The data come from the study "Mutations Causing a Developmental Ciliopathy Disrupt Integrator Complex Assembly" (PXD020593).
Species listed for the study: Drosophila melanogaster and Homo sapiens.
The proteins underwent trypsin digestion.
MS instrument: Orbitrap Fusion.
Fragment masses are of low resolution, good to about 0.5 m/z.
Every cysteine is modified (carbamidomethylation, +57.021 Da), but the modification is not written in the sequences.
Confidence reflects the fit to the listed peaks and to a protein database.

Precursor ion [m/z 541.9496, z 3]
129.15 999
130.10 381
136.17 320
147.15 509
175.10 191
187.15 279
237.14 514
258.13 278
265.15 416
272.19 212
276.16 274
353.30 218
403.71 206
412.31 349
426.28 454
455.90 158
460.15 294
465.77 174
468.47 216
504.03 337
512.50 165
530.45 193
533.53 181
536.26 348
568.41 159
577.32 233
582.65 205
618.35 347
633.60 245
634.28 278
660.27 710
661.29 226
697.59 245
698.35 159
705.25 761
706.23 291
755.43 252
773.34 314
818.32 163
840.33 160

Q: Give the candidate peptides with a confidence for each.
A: NDKLENHLAEAIEK
Confidence in the match: 99%

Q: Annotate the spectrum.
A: [(660.27, "y6"), (147.15, "y1"), (426.28, "b7++"), (536.26, "prec-H2O+++"), (618.35, "b11++"), (504.03, "y13+++"), (773.34, "y7"), (460.15, "y4"), (634.28, "y11++"), (258.13, "y2-H2O"), (276.16, "y2"), (755.43, "y13++"), (577.32, "y10++"), (661.29, "y6 M+1"), (582.65, "b10++"), (465.77, "y12+++"), (568.41, "y10-H2O++"), (455.90, "y8++")]

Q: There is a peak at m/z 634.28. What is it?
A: The peak at m/z 634.28 is assigned to y11++, which represents the last 11 residues (LENHLAEAIEK), charge 2+.